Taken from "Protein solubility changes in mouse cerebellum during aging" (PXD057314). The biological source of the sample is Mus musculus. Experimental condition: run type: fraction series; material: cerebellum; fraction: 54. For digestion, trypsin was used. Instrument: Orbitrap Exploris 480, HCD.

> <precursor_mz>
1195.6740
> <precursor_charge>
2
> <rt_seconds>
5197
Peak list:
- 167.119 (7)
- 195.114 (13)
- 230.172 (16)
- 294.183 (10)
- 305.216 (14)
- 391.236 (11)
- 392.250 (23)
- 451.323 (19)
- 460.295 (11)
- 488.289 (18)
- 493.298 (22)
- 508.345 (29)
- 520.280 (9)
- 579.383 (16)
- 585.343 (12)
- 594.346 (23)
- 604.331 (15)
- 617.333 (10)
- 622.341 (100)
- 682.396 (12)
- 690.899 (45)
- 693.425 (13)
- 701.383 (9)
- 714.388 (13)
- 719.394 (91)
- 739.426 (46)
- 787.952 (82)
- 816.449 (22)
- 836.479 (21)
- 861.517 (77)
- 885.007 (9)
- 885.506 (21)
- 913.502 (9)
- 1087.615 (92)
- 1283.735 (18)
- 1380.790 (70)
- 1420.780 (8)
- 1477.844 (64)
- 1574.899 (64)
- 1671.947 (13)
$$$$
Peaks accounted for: 451.323 (y1 +K(+304.21)), 508.345 (y2 +G), 579.383 (y3 +A), 693.425 (y4 +N), 861.517 (y6 +PA), 1087.615 (y8 +PE), 1283.735 (y10 +PV), 1380.790 (y11 +P), 690.899 (y11^2), 1477.844 (y12 +P), 739.426 (y12^2), 1574.899 (y13 +P), 787.952 (y13^2), 1671.947 (y14 +P), 836.479 (y14^2), 885.007 (y15^2 +P), 392.250 (b1 +(+304.21)-S), 493.298 (b2 +T), 622.341 (b3 +E), 719.394 (b4 +P), 816.449 (b5 +P), 913.502 (b6 +P), 604.331 (b3-18), 701.383 (b4-18), 594.346 (a3), 885.506 (a6), 167.119 (int. PP-28), 195.114 (int. PP), 294.183 (int. PPV), 391.236 (int. PPPV), 488.289 (int. PPPPV), 520.280 (int. PPVPE), 585.343 (int. PPPPPV), 617.333 (int. PPPVPE), 305.216 (tag ion)
Leading candidate: (+304.21)-STEPPPPPPVPEPANAGK(+304.21)
Estimated probability: 0.99
PTMs: a TMTpro tag on the N-terminus and a TMTpro tag on K18
Precursor mass error: +8.2 ppm
Explained intensity: 95%
Bond coverage: 14 of 17
Protein match: General transcription factor II-I (Gtf2i, Q9ESZ8)
Taxon: Mus musculus